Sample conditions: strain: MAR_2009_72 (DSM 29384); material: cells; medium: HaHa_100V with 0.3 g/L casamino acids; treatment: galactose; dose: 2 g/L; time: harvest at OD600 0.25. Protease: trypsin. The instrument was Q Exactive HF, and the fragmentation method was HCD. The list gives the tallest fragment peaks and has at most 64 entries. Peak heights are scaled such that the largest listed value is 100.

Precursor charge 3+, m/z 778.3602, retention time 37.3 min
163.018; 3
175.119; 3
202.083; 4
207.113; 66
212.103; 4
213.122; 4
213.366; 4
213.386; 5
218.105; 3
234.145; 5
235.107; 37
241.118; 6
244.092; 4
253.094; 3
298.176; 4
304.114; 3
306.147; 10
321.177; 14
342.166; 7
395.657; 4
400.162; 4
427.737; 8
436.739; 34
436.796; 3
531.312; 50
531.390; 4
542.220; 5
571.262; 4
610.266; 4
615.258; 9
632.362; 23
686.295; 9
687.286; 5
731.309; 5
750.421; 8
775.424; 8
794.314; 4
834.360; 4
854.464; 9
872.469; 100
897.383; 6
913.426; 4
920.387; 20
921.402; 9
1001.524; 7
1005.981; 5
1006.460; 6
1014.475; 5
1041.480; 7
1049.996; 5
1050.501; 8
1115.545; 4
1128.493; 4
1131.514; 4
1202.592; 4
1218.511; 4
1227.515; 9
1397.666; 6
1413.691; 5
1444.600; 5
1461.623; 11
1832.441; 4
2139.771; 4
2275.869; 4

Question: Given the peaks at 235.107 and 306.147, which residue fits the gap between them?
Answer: The difference is 71.040, which corresponds to alanine (A), residue mass 71.037.

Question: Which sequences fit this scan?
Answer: AYASQFHDPNSNEPE(me)TPISSK [0.90]

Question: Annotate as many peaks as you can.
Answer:
* 202.083 = internal-NS
* 207.113 = a2
* 212.103 = internal-PN
* 213.122 = internal-PE(me)-CO
* 234.145 = y2
* 235.107 = b2
* 241.118 = internal-PE(me)
* 244.092 = internal-NE
* 253.094 = internal-HD
* 298.176 = internal-PIS
* 306.147 = b3
* 321.177 = y3
* 342.166 = internal-PE(me)T
* 400.162 = internal-FHD
* 427.737 = y8-H2O^2
* 436.739 = y8^2
* 531.312 = y5
* 542.220 = internal-PNSNE
* 632.362 = y6
* 731.309 = b13^2
* 775.424 = y7
* 854.464 = y8-H2O
* 872.469 = y8
* 920.387 = b8
* 1001.524 = y9
* 1014.475 = y18^2
* 1041.480 = b19-H2O^2
* 1049.996 = y19^2
* 1050.501 = y19^2+i
* 1115.545 = y10
* 1131.514 = y20^2
* 1202.592 = y11
* 1218.511 = b11
* 1413.691 = y13
* 1444.600 = b13-NH3
* 1461.623 = b13